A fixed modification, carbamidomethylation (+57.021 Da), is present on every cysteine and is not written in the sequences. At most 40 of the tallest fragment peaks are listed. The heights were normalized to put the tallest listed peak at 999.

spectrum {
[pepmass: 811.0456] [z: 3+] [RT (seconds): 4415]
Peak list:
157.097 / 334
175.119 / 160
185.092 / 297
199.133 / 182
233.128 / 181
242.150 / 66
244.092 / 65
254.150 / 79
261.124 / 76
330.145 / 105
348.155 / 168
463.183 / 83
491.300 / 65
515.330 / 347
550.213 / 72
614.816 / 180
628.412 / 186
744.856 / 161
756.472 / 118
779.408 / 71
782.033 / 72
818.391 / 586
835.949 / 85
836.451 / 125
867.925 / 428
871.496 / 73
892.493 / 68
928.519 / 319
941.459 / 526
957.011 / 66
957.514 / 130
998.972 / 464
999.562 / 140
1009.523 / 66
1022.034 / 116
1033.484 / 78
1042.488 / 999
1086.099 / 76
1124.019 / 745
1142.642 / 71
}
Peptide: SPYSDFVFMEAMFRQGYLSR (0.90)
Matched intensity: 70% | Organism: Drosophila melanogaster
Marked peaks:
175.119 → y1
614.816 → y10 2+
744.856 → y12 2+
818.391 → y13 2+
867.925 → y14 2+
941.459 → y15 2+
998.972 → y16 2+
1042.488 → y17 2+
1124.019 → y18 2+
782.033 → y19 3+
185.092 → b2
348.155 → b3
550.213 → b5
1009.523 → y8-NH3
1033.484 → y17-H2O 2+
330.145 → b3-H2O
157.097 → a2
233.128 → internal PY-CO
261.124 → internal PY
463.183 → internal PYSD

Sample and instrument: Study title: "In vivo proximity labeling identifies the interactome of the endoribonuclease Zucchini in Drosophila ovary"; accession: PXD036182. organism=Drosophila melanogaster. The sample: material: ovary; genotype: transgenic Zucchini-TurboID; treatment: bait: Zucchini-TurboID; extract: streptavidin-enriched biotinylated peptides. Digestion was done with trypsin. Fragmentation was carried out by HCD, with Orbitrap Eclipse as the instrument.